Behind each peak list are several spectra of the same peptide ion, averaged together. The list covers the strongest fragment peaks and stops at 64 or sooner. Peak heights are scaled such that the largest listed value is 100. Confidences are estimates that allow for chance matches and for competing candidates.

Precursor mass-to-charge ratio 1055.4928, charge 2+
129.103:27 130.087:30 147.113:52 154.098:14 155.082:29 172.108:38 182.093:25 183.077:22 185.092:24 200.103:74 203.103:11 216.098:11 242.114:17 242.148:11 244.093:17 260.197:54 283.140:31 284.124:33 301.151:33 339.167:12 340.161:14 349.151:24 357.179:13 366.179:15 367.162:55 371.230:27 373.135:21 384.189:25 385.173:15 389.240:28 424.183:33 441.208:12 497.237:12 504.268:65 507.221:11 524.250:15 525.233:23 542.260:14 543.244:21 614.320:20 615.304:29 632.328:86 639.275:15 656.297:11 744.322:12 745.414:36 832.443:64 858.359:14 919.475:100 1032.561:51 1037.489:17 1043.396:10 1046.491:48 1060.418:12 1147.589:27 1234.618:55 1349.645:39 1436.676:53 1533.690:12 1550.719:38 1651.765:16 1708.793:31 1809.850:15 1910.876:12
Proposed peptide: QATTGTNSDSDLSSIQDEIK (confident)
Mods: none
Formula: C84H140N24O39
Monoisotopic mass: 2108.9710 Da
Explained intensity: 83%
Order not shown by the fragments: Q1-A2
Fragment assignments: 129.10 y1-H2O+, 130.09 y1-NH3+, 147.11 y1+, 172.11 a2+, 182.09 b2-H2O+, 183.08 b2-NH3+, 185.09 internal TT-H2O, 200.10 b2+, 203.10 internal TT, 216.10 internal TN, 242.15 internal IQ, 244.09 internal QD, 260.20 y2+, 283.14 b3-H2O+, 284.12 b3-NH3+, 301.15 b3+, 357.18 internal IQD, 371.23 y3-H2O+, 373.14 internal QDE, 384.19 b4-H2O+, 385.17 b4-NH3+, 389.24 y3+, 441.21 b5-H2O+, 504.27 y4+, 542.26 b6-H2O+, 543.24 b6-NH3+, 614.32 y5-H2O+, 615.30 y5-NH3+, 632.33 y5+, 656.30 b7-H2O+, 744.32 b8-NH3+, 745.41 y6+, 832.44 y7+, 858.36 b9-H2O+, 919.48 y8+, 1032.56 y9+, 1046.49 p-H2O++, 1060.42 b11-H2O+, 1147.59 y10+, 1234.62 y11+, 1349.65 y12+, 1436.68 y13+, 1533.69 y14-NH3+, 1550.72 y14+, 1651.77 y15+, 1708.79 y16+, 1809.85 y17+, 1910.88 y18+

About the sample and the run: Organism(s): Escherichia coli. Fragmentation type: HCD.